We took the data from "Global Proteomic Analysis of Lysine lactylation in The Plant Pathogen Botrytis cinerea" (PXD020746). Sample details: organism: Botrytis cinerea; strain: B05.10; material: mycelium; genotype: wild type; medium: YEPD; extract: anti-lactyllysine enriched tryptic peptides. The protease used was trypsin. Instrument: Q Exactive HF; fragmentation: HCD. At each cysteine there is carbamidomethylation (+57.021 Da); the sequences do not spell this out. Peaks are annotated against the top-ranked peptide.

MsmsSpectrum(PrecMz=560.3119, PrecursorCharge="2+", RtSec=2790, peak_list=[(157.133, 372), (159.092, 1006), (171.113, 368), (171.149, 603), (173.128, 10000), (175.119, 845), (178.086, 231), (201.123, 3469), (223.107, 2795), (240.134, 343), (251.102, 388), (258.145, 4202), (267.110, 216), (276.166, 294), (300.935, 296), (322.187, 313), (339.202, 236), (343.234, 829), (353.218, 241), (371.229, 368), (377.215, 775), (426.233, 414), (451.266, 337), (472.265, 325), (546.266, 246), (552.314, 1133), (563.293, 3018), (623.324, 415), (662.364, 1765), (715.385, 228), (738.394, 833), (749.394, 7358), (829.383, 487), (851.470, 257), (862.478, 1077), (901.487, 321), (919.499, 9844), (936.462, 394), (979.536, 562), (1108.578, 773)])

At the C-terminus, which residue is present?
Residue: arginine (R).

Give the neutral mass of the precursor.
Subtract 1.00728 from the m/z and multiply the result by 2: 1118.609 Da.

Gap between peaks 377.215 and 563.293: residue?
Gap: 186.078 | Match: tryptophan (W) | Residue mass: 186.079

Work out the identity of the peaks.
y1+ at 175.119 | y2+ at 276.166 | y3+ at 377.215 | y4+ at 563.293 | y5+ at 662.364 | y6+ at 749.394 | y7+ at 862.478 | y8+ at 919.499 | b2+ at 201.123 | b3+ at 258.145 | b4+ at 371.229 | y4-NH3+ at 546.266 | y8-H2O+ at 901.487 | b3-H2O+ at 240.134 | b4-H2O+ at 353.218 | a2+ at 173.128 | a4+ at 343.234 | int LG at 171.113 | imm W at 159.092

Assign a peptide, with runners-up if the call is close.
SLGLSVWTTR
ID confidence: secure, 99%
Other contenders: none

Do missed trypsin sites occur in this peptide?
It has none.

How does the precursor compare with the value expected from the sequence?
The error is +0.7 ppm, given a calculated m/z of 560.3115.